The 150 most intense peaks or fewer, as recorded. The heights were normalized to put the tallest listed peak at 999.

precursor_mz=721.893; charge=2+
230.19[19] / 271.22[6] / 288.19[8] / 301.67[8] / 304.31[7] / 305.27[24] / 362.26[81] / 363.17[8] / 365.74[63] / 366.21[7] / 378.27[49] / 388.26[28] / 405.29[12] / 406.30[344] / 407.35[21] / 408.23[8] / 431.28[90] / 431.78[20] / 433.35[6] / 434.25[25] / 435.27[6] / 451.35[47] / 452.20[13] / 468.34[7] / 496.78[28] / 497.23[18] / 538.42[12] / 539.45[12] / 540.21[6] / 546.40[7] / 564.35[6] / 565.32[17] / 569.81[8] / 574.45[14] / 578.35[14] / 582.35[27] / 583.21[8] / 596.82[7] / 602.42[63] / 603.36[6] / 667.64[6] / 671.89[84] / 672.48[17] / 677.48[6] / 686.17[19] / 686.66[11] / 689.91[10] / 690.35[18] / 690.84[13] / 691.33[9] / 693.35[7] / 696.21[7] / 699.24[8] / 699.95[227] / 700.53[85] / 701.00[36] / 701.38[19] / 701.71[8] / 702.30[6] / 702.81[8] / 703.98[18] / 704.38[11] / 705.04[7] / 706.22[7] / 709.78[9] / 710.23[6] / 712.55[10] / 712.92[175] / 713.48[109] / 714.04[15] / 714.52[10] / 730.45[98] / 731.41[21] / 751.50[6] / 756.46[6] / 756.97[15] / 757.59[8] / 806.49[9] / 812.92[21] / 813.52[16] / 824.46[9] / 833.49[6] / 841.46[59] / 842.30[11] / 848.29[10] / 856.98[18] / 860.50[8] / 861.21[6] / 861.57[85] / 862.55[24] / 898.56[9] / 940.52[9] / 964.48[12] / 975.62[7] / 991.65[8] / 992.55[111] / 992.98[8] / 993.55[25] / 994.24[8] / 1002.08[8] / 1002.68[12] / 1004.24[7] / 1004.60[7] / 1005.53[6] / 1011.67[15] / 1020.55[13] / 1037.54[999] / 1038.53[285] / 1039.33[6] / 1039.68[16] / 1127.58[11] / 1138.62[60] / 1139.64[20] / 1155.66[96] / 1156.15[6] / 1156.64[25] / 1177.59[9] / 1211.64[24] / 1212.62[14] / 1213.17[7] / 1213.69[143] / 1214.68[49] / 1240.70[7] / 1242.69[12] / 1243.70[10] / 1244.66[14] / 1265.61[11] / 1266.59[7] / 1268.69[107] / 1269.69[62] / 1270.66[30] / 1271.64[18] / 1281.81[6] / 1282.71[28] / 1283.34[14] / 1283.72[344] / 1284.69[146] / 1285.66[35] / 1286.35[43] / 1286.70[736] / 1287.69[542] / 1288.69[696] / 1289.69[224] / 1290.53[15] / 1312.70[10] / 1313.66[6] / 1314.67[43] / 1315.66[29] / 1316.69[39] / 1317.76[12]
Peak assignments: 451.35 y3, 582.35 y4, 841.46 y6, 1037.54 y8, 406.30 b1, 602.42 b3, 730.45 b4, 861.57 b5, 992.55 b6, 1155.66 b7, 1268.69 b8, 434.25 y3-17, 1138.62 b7-17, 378.27 a1, 712.92 precursor-18(2+), 407.35 b1 isotope, 435.27 y3-17 isotope, 452.20 y3 isotope, 583.21 y4 isotope, 603.36 b3 isotope, 731.41 b4 isotope, 842.30 y6 isotope, 862.55 b5 isotope, 1038.53 y8 isotope, 1139.64 b7-17 isotope, 1269.69 b8 isotope
Candidates:
1. (+304.21)-TPVQMMYLR [99%]
Modified residues: a TMTpro tag on the N-terminus
Monoisotopic mass: 1441.7746 Da
Explained intensity: 36%
Bonds covered: 7 of 8
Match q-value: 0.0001
Protein's organism: Homo sapiens
Observed mass: 1441.771 Da

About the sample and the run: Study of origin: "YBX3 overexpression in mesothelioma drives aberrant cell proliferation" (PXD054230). The sample was obtained from Homo sapiens. Experimental condition: material: cultured cells; mixed conditions: mesothelioma patient-derived cell lines 7T, 8T, 13T and healthy primary control cells. Protein digestion was performed with trypsin. Instrument used: Orbitrap Fusion Lumos. Fragmentation used: CID. Fragment m/z values are accurate only to about 0.5.